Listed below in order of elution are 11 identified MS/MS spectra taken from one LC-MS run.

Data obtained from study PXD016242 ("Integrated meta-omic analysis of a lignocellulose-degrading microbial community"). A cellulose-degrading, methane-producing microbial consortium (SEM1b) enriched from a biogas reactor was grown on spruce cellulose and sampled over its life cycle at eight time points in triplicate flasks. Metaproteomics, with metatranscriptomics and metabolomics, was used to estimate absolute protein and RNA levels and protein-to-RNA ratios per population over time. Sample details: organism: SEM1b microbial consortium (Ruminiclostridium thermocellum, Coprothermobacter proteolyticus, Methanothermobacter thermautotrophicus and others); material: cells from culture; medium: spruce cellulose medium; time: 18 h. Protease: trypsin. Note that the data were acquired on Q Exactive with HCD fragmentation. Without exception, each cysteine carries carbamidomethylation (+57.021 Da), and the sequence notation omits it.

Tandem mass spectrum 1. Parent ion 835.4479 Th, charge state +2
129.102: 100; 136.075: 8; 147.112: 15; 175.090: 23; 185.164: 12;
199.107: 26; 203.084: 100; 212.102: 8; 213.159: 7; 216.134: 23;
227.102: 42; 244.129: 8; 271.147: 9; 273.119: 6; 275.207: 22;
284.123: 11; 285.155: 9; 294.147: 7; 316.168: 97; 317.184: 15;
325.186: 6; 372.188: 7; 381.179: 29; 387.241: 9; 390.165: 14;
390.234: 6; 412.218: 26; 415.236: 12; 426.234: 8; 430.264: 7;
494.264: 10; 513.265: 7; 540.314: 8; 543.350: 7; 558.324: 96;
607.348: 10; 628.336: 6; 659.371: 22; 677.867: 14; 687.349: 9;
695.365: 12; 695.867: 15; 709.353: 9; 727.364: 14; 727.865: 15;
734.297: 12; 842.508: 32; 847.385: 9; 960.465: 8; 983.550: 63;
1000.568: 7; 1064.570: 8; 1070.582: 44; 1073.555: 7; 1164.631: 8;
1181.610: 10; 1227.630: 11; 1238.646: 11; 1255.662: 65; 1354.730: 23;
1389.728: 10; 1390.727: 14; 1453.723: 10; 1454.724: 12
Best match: MAIVGQSPNLTPADKK (0.99)
Labelled peaks:
147.112 y1
275.207 y2
390.234 y3
558.324 y5
659.371 y6
983.550 y9
1070.582 y10
1255.662 y12
628.336 y12++
1354.730 y13
677.867 y13++
203.084 b2
316.168 b3
415.236 b4
687.349 b7
129.102 y1-H2O
540.314 y5-H2O
1181.610 y11-NH3
1238.646 y12-NH3
175.090 a2
387.241 a4
185.164 internal IV-CO
199.107 internal TP
212.102 internal PN
213.159 internal IV
216.134 internal DK-CO
244.129 internal DK
273.119 internal GQS
284.123 internal PAD
285.155 internal VGQ
325.186 internal PNL
372.188 internal VGQS
412.218 internal SPNL
426.234 internal PNLT

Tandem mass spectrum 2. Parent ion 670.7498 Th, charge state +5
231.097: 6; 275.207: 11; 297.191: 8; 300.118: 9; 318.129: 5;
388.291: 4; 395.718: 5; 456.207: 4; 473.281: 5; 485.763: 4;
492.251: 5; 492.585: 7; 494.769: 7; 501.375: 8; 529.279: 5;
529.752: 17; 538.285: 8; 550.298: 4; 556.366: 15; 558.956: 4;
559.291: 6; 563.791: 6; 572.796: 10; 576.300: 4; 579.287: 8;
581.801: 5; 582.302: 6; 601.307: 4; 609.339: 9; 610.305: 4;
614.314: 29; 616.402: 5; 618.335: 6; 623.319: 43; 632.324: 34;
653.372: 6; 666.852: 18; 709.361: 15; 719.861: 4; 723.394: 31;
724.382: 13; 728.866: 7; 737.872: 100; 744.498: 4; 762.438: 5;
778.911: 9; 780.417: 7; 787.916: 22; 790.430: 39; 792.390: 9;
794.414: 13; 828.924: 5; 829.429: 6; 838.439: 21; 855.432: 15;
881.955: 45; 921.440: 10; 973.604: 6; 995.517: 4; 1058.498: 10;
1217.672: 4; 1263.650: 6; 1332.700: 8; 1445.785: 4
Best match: ATGGRPIHPTSSTPGGISTELDDETQKDLLKK (0.99)
Labelled peaks:
275.207 y2
388.291 y3
501.375 y4
616.402 y5
744.498 y6
973.604 y8
1217.672 y10
609.339 y10++
1332.700 y11
666.852 y11++
1445.785 y12
723.394 y12++
787.916 y13++
838.439 y14++
559.291 y14+++
881.955 y15++
995.517 y18++
653.372 b7
790.430 b8
395.718 b8++
494.769 b10++
538.285 b11++
581.801 b12++
1263.650 b13
632.324 b13++
709.361 b15++
737.872 b16++
492.251 b16+++
794.414 b17++
558.956 b18+++
778.911 y13-H2O++
485.763 b10-H2O++
529.279 b11-H2O++
572.796 b12-H2O++
623.319 b13-H2O++
728.866 b16-H2O++
828.924 b18-H2O++
762.438 a8
231.097 internal TE
300.118 internal STE-H2O
318.129 internal STE
492.585 b16+++ isotope
582.302 b12++ isotope
829.429 b18-H2O++ isotope

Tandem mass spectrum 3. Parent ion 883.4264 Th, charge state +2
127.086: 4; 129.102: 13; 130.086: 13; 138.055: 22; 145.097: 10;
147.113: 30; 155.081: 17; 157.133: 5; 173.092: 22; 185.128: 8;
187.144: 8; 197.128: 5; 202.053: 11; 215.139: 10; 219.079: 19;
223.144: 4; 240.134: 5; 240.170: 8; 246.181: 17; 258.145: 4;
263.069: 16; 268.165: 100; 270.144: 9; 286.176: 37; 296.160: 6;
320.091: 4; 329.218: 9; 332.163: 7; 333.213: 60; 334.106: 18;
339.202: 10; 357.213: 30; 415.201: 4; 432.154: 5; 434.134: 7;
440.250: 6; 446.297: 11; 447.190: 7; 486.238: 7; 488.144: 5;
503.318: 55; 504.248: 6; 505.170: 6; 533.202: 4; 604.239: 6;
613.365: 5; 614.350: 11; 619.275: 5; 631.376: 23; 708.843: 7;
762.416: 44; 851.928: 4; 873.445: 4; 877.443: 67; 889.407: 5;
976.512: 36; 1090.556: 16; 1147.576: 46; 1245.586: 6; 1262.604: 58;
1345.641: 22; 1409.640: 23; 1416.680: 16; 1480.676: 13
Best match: ATLAM[+15.9949]DGNVDMQGLSVK (0.99)
Labelled peaks:
147.113 y1
246.181 y2
333.213 y3
446.297 y4
503.318 y5
631.376 y6
762.416 y7
877.443 y8
976.512 y9
1090.556 y10
1147.576 y11
1262.604 y12
1409.640 y13
1480.676 y14
173.092 b2
286.176 b3
357.213 b4
504.248 b5
619.275 b6
889.407 b9
129.102 y1-H2O
130.086 y1-NH3
613.365 y6-H2O
614.350 y6-NH3
1245.586 y12-NH3
1345.641 y13-CH4SO
1416.680 y14-CH4SO
155.081 b2-H2O
268.165 b3-H2O
339.202 b4-H2O
440.250 b5-CH4SO
486.238 b5-H2O
145.097 a2
329.218 a4
157.133 internal LA-CO
185.128 internal LA
187.144 internal TL-CO
197.128 internal TL-H2O
215.139 internal TL
219.079 internal AM[+15.9949]
240.134 internal GLS-H2O
258.145 internal GLS
263.069 internal M[+15.9949]D
320.091 internal M[+15.9949]DG
332.163 internal LAM[+15.9949]
334.106 internal AM[+15.9949]D
432.154 internal DMQG
434.134 internal M[+15.9949]DGN
447.190 internal LAM[+15.9949]D

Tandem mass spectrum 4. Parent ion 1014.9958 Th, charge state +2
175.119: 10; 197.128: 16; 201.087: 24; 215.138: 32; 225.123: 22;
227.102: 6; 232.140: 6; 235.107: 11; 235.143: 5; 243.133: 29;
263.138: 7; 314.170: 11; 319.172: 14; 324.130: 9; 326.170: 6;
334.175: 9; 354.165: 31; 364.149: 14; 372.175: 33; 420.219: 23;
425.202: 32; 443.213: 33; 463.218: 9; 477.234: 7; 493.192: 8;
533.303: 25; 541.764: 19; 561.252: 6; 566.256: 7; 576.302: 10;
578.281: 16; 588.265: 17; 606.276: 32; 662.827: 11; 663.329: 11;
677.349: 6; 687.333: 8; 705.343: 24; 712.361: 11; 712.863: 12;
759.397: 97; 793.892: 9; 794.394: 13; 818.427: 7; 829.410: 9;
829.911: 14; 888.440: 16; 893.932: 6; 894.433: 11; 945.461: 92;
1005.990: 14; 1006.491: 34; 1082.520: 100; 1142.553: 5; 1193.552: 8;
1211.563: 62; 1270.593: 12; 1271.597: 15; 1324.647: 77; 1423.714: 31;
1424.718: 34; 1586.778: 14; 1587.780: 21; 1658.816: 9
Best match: ELEAYVLEHGEPEITSGR (0.99)
Labelled peaks:
175.119 y1
232.140 y2
319.172 y3
420.219 y4
533.303 y5
759.397 y7
888.440 y8
945.461 y9
1082.520 y10
541.764 y10++
1211.563 y11
1324.647 y12
662.827 y12++
1423.714 y13
712.361 y13++
1586.778 y14
793.892 y14++
829.410 y15++
893.932 y16++
243.133 b2
372.175 b3
443.213 b4
606.276 b5
705.343 b6
818.427 b7
1270.593 b11
1193.552 y11-H2O
225.123 b2-H2O
354.165 b3-H2O
425.202 b4-H2O
588.265 b5-H2O
687.333 b6-H2O
215.138 a2
578.281 a5
677.349 a6
1005.990 p-H2O++
1006.491 p-NH3++
201.087 internal EA
227.102 internal EP
235.107 internal AY
235.143 internal YV-CO
263.138 internal YV
314.170 internal LEA
324.130 internal EHG
334.175 internal AYV
364.149 internal EAY
463.218 internal EAYV
477.234 internal LEAY
663.329 y12++ isotope
712.863 y13++ isotope
794.394 y14++ isotope
829.911 y15++ isotope
894.433 y16++ isotope
1271.597 b11 isotope
1424.718 y13 isotope
1587.780 y14 isotope

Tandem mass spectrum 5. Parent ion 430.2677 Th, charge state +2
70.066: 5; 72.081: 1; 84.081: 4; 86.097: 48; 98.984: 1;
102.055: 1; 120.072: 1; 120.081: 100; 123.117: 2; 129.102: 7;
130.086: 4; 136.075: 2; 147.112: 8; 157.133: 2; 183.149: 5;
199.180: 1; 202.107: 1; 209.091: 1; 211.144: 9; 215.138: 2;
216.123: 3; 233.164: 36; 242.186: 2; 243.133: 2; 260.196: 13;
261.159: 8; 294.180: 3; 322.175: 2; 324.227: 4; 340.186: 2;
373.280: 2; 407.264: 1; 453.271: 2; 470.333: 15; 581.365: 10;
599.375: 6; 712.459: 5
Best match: FLEPILK (0.99)
Labelled peaks:
147.112 y1
260.196 y2
373.280 y3
470.333 y4
599.375 y5
712.459 y6
261.159 b2
129.102 y1-H2O
130.086 y1-NH3
242.186 y2-H2O
581.365 y5-H2O
233.164 a2
183.149 internal PI-CO
211.144 internal PI
215.138 internal LE-CO
243.133 internal LE
322.175 internal LEP-H2O
324.227 internal PIL
340.186 internal LEP
453.271 internal LEPI
70.066 imm(P)
84.081 imm(K-NH3)
86.097 imm(L/I)
102.055 imm(E)
120.081 imm(F)

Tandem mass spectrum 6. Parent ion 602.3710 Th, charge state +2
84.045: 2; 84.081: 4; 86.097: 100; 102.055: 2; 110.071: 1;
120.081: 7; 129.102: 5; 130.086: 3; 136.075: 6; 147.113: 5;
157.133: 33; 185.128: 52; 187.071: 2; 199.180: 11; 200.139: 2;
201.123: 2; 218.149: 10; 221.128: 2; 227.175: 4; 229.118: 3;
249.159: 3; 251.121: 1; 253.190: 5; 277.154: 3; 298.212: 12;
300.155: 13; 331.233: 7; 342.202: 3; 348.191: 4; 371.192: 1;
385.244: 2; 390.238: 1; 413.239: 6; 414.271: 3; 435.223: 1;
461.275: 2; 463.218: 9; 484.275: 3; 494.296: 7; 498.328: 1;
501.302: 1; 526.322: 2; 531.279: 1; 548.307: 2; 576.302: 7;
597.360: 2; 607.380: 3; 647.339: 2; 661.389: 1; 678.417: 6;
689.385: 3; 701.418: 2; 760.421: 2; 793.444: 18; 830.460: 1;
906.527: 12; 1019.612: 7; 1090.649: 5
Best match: IALLDALYIAK (0.99)
Labelled peaks:
147.113 y1
218.149 y2
331.233 y3
494.296 y4
607.380 y5
678.417 y6
793.444 y7
906.527 y8
1019.612 y9
1090.649 y10
185.128 b2
298.212 b3
526.322 b5
597.360 b6
129.102 y1-H2O
130.086 y1-NH3
200.139 y2-H2O
201.123 y2-NH3
661.389 y6-NH3
501.302 y9-H2O++
157.133 a2
498.328 a5
187.071 internal DA
199.180 internal LL-CO
227.175 internal LL
229.118 internal LD
249.159 internal LY-CO
277.154 internal LY
300.155 internal LDA
342.202 internal LLD
348.191 internal ALY
390.238 internal LYI
413.239 internal ALLD
461.275 internal ALYI
463.218 internal DALY
84.081 imm(K-NH3)
86.097 imm(L/I)
136.075 imm(Y)

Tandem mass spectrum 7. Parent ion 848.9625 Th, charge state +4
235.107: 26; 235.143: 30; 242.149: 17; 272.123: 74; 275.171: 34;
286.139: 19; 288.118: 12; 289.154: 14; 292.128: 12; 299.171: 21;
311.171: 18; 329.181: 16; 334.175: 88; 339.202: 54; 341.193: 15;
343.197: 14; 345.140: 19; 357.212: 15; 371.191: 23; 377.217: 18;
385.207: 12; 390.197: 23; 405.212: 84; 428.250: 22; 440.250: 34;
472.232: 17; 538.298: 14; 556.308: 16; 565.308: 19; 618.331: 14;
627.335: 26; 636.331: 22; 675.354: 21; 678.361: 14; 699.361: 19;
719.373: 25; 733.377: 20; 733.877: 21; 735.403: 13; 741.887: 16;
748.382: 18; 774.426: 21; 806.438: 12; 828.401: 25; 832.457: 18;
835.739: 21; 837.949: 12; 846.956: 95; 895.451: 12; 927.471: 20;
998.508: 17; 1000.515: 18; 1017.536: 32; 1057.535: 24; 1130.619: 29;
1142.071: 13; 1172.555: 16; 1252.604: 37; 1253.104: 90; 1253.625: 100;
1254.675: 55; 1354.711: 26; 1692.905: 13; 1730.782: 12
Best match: ISQVQYLGQLLSEAGIPIQTPVGGHAVFVDAGK (0.99)
Labelled peaks:
275.171 y3
390.197 y4
636.331 y6
735.403 y7
806.438 y8
1000.515 y10
334.175 y10+++
1057.535 y11
627.335 y13++
1354.711 y14
741.887 y15++
1692.905 y17
846.956 y17++
329.181 b3
428.250 b4
556.308 b5
719.373 b6
832.457 b7
1017.536 b9
1130.619 b10
733.377 y15-NH3++
837.949 y17-H2O++
311.171 b3-H2O
538.298 b5-H2O
242.149 internal AGI
286.139 internal VDA
288.118 internal SEA
299.171 internal LGQ
339.202 internal PIQ
343.197 internal IQT
345.140 internal SEAG
371.191 internal EAGI
405.212 internal QYL
440.250 internal PIQT
733.877 y15-NH3++ isotope

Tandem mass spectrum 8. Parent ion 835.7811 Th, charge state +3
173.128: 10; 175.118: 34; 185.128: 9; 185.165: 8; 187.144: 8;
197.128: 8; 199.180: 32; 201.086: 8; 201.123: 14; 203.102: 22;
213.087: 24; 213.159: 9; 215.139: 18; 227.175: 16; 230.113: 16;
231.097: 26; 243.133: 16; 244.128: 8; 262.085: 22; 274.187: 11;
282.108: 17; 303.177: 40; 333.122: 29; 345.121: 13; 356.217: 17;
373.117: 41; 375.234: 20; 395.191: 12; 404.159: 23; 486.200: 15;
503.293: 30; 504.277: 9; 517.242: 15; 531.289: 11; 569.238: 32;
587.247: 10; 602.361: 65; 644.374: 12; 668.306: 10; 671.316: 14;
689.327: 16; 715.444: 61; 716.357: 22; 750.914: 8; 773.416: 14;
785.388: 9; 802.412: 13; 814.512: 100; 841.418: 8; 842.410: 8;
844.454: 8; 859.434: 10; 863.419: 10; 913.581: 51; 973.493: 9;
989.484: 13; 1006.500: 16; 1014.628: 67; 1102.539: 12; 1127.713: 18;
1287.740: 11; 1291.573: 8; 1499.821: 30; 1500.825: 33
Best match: M[+15.9949]NAALTALGFPDCLTVVLVQTVR (0.99)
Labelled peaks:
175.118 y1
274.187 y2
375.234 y3
503.293 y4
602.361 y5
715.444 y6
814.512 y7
913.581 y8
1014.628 y9
1127.713 y10
1287.740 y11
644.374 y11++
1499.821 y13
262.085 b2
333.122 b3
404.159 b4
517.242 b5
689.327 b7
802.412 b8
859.434 b9
1006.500 b10
671.316 b7-H2O
785.388 b8-NH3
841.418 b9-H2O
842.410 b9-NH3
173.128 internal TV-CO
185.128 internal AL
185.165 internal VL-CO
187.144 internal LT-CO
197.128 internal LT-H2O
201.123 internal TV
213.087 internal PD
213.159 internal VL
215.139 internal LT
230.113 internal QT
373.117 internal PDC
486.200 internal PDCL
587.247 internal PDCLT
1500.825 y13 isotope
Likely co-fragmented peptide: TEFSEWFHNILEEAEIIDQR, 3+, precursor 836.07. Ions: b2 231.097, y2 303.177, y4 531.289, y6 773.416, y7 844.454, y8 973.493, y9 1102.539, b10 1291.573

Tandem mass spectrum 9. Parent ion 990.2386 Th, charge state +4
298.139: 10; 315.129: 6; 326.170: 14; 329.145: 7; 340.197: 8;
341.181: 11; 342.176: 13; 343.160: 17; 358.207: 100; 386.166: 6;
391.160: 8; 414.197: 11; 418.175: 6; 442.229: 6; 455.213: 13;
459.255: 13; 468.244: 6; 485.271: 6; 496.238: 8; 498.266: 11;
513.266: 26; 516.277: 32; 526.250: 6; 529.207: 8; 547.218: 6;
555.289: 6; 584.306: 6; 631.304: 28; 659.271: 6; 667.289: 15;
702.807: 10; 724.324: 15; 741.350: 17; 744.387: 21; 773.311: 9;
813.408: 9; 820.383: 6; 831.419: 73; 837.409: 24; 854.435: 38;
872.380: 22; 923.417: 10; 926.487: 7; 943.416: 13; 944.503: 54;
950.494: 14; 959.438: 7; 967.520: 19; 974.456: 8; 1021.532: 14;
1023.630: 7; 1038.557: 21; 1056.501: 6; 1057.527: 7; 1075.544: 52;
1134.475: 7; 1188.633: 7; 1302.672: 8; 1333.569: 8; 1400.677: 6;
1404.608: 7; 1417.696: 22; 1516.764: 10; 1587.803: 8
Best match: AVENVNNIIAPEVEGM[+15.9949]NVFDQAAVDNLMISLDGTPNK (0.99)
Labelled peaks:
358.207 y3
459.255 y4
516.277 y5
631.304 y6
744.387 y7
831.419 y8
944.503 y9
1075.544 y10
1188.633 y11
1302.672 y12
1417.696 y13
1516.764 y14
1587.803 y15
414.197 b4
513.266 b5
741.350 b7
854.435 b8
967.520 b9
1038.557 b10
340.197 y3-H2O
341.181 y3-NH3
442.229 y4-NH3
498.266 y5-H2O
813.408 y8-H2O
926.487 y9-H2O
1057.527 y10-H2O
1400.677 y13-NH3
496.238 b5-NH3
724.324 b7-NH3
837.409 b8-NH3
950.494 b9-NH3
1021.532 b10-NH3
485.271 a5
298.139 internal APE
315.129 internal DQA
326.170 internal PEV
329.145 internal VDN
342.176 internal NNI
343.160 internal VEN
386.166 internal DQAA
391.160 internal FDQ
418.175 internal GM[+15.9949]NV
455.213 internal PEVE
659.271 internal PEVEGM[+15.9949]

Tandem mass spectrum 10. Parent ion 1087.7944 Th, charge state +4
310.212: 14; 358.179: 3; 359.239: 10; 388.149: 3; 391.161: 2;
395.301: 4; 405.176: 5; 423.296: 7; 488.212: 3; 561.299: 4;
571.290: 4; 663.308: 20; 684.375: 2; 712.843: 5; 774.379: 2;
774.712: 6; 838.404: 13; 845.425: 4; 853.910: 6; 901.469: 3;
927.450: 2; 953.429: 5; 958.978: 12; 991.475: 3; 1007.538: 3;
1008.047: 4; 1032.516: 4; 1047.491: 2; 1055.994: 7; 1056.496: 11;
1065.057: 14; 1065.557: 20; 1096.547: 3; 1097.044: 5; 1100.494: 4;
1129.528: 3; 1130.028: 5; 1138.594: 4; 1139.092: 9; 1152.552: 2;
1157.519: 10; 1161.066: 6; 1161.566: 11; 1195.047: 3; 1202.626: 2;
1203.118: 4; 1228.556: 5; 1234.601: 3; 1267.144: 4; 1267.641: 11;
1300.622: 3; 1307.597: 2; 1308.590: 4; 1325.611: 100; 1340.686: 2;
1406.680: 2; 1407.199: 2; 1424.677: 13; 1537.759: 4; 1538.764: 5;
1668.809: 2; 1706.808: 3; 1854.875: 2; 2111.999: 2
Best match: VLPIPLM[+15.9949]NVINGGVHADSGLDFQEFMIVPAGFDNYSDALR (0.90)
Labelled peaks:
359.239 y3
561.299 y5
838.404 y7
953.429 y8
1100.494 y9
1157.519 y10
1228.556 y11
1325.611 y12
663.308 y12++
1424.677 y13
712.843 y13++
1537.759 y14
1668.809 y15
310.212 b3
423.296 b4
1007.538 b20++
1065.057 b21++
1138.594 b22++
1202.626 b23++
1267.144 b24++
1307.597 y12-H2O
1308.590 y12-NH3
1406.680 y13-H2O
395.301 a4
358.179 internal PLM[+15.9949]
391.161 internal DFQ
405.176 internal FQE
488.212 internal PAGFD
571.290 internal PLM[+15.9949]NV
684.375 internal PLM[+15.9949]NVI
1008.047 b20++ isotope
1065.557 b21++ isotope
1139.092 b22++ isotope
1203.118 b23++ isotope
1267.641 b24++ isotope
1538.764 y14 isotope

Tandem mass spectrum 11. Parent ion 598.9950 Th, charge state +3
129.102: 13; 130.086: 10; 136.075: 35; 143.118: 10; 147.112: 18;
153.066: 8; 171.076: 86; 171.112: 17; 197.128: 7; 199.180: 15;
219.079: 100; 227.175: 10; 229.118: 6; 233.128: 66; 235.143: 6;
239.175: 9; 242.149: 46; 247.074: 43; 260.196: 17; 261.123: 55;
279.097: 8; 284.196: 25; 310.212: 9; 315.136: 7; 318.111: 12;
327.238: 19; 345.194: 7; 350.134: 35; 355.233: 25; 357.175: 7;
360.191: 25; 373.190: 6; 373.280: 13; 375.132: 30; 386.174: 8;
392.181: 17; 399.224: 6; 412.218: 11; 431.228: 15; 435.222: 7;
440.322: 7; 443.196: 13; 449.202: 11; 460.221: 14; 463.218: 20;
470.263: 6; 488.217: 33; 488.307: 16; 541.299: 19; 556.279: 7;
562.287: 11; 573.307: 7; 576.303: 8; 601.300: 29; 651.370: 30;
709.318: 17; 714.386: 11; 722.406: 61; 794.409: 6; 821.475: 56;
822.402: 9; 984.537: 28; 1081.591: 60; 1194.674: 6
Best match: DMAGLLLPYVAYDLIK (0.99)
Labelled peaks:
147.112 y1
260.196 y2
373.280 y3
488.307 y4
651.370 y5
722.406 y6
821.475 y7
984.537 y8
1081.591 y9
541.299 y9++
1194.674 y10
247.074 b2
318.111 b3
375.132 b4
488.217 b5
601.300 b6
714.386 b7
129.102 y1-H2O
130.086 y1-NH3
219.079 a2
460.221 a5
573.307 a6
143.118 internal GL-CO
171.112 internal GL
199.180 internal LL-CO
227.175 internal LL
229.118 internal DL
233.128 internal PY-CO
242.149 internal AGL
261.123 internal PY
279.097 internal YD
284.196 internal GLL
350.134 internal AYD
355.233 internal AGLL
360.191 internal PYV
373.190 internal MAGL
392.181 internal YDL
431.228 internal PYVA
449.202 internal VAYD
463.218 internal AYDL
709.318 internal PYVAYD
136.075 imm(Y)